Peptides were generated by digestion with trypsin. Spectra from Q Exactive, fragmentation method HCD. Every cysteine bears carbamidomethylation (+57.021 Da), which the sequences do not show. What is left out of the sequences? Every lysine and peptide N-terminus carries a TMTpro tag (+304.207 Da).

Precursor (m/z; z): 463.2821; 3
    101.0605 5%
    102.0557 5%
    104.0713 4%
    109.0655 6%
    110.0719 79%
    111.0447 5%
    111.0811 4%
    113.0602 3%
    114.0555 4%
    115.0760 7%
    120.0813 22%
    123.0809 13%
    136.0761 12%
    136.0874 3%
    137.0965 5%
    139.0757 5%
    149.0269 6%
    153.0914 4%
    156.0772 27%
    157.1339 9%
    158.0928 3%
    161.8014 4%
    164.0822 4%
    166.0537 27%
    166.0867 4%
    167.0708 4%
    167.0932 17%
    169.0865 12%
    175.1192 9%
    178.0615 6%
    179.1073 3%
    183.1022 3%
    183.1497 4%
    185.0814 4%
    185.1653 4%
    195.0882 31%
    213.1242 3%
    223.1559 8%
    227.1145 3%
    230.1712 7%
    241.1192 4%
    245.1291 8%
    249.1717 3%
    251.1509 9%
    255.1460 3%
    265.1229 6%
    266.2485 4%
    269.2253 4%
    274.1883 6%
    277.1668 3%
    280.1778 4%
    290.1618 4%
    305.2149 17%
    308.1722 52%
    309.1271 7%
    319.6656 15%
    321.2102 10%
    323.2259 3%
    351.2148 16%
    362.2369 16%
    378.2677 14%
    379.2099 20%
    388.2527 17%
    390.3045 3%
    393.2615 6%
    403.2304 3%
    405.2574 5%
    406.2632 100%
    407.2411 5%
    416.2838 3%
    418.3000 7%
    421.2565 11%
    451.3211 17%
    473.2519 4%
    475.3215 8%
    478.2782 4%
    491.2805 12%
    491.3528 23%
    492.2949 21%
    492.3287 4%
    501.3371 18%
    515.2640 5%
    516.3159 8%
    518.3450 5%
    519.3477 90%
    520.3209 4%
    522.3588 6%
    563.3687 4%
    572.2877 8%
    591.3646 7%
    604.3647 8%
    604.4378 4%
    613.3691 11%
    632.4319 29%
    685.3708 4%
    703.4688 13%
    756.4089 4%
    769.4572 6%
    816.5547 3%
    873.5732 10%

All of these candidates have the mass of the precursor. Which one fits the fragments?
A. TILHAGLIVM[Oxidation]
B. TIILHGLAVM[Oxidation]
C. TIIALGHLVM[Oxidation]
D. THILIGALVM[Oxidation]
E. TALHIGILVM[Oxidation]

C - TIIALGHLVM[Oxidation].

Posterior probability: 99%
Interpreted peaks:
y1-CH4SO 102.0557
imm. H 110.0719
y1 166.0537
y2 265.1229
cleaved tag 305.2149
int LGH 308.1722
a1 378.2677
int ALGH 379.2099
b1 406.2632
int GHLV 407.2411
int LGHL 421.2565
a2 491.3528
b2-H2O 501.3371
y4 515.2640
b2 519.3477
y5 572.2877
a3 604.4378
b3 632.4319
y6 685.3708
b4 703.4688
y7 756.4089
b5 816.5547
b6 873.5732